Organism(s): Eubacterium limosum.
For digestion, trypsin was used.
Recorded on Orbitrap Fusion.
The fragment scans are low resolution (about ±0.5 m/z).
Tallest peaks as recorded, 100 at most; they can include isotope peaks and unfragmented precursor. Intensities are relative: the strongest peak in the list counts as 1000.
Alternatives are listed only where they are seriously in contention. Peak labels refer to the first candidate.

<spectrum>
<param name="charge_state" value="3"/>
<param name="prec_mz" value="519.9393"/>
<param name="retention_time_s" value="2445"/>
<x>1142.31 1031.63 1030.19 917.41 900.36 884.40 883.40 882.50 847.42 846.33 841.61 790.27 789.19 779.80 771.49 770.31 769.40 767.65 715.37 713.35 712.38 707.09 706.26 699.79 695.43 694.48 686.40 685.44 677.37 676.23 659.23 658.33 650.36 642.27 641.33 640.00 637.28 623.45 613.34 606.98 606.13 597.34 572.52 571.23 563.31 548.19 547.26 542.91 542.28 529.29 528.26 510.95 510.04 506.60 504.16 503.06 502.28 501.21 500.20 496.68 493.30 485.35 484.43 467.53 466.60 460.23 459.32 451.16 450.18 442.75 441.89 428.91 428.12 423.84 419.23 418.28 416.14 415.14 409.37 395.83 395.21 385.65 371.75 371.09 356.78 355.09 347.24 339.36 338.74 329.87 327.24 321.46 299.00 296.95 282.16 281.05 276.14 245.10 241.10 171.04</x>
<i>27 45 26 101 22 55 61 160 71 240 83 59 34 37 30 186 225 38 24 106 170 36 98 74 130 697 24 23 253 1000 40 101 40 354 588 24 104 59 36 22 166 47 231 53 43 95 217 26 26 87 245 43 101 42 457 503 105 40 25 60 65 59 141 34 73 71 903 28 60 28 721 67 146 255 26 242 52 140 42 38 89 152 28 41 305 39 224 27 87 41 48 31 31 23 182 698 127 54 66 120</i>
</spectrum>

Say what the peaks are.
mz,ion
171.04,b2
276.14,y2
338.74,y6 2+
347.24,y3
356.78,b7 2+
395.21,y7 2+
415.14,b4
416.14,b4 13C
418.28,y4
419.23,y4 13C
423.84,y8 2+
441.89,b9 2+
459.32,y9 2+
528.26,b5
547.26,y5
548.19,y5 13C
572.52,y11 2+
637.28,y12 2+
641.33,b6
658.33,y6-H2O
676.23,y6
677.37,y6 13C
694.48,y13 2+
706.26,b14 2+
712.38,b7
769.40,b8
846.33,y8
847.42,y8 13C
882.50,b9
883.40,b9 13C
917.41,y9

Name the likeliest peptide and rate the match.
GIDEIIAGIEEAAEK
Chance of being right: 99%
Next best: none close

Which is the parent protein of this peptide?
Transcriptional regulator (B2M23_04830, A0AAC9QSI1), residues 110 to 124; the same sequence is also encoded elsewhere (other genes: 1).

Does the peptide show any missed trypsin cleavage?
There are none.

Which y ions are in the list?
y2, y3, y4, y5, y6, y7, y8, y9, y11, y12 and y13.